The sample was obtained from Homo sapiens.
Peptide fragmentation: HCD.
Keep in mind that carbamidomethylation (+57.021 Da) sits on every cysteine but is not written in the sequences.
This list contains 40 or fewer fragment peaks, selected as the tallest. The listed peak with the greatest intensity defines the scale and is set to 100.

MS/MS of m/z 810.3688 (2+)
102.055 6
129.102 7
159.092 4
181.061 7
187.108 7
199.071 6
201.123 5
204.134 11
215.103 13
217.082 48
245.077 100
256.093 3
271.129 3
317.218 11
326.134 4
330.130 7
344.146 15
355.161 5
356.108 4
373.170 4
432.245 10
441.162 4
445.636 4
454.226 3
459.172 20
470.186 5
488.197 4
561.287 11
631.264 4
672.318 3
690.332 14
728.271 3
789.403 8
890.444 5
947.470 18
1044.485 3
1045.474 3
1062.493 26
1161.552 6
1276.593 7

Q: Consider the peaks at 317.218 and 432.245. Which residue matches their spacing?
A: Between the peaks lies a gap of 115.027, matching aspartate (D), for which the residue mass is 115.027.

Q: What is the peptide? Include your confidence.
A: DEVDVDGTVEEDLGK
ID confidence: 99%
Could also be: none in contention

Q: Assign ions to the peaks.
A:
204.134,y2+
317.218,y3+
432.245,y4+
561.287,y5+
690.332,y6+
789.403,y7+
890.444,y8+
947.470,y9+
1062.493,y10+
1161.552,y11+
1276.593,y12+
245.077,b2+
344.146,b3+
459.172,b4+
129.102,y1-H2O+
187.108,y2-NH3+
672.318,y6-H2O+
1044.485,y10-H2O+
1045.474,y10-NH3+
326.134,b3-H2O+
441.162,b4-H2O+
217.082,a2+
201.123,internal-TV
215.103,internal-VD
330.130,internal-DVD
373.170,internal-VDGT
102.055,imm. E

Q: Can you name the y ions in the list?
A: y2, y3, y4, y5, y6, y7, y8, y9, y10, y11 and y12.

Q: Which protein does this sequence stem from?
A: Endoplasmin (HSP90B1, P14625), residues 23 to 37.

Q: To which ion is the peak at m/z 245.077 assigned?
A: The ion at m/z 245.077 is b2+, corresponding to the first 2 residues (DE), charge 1+.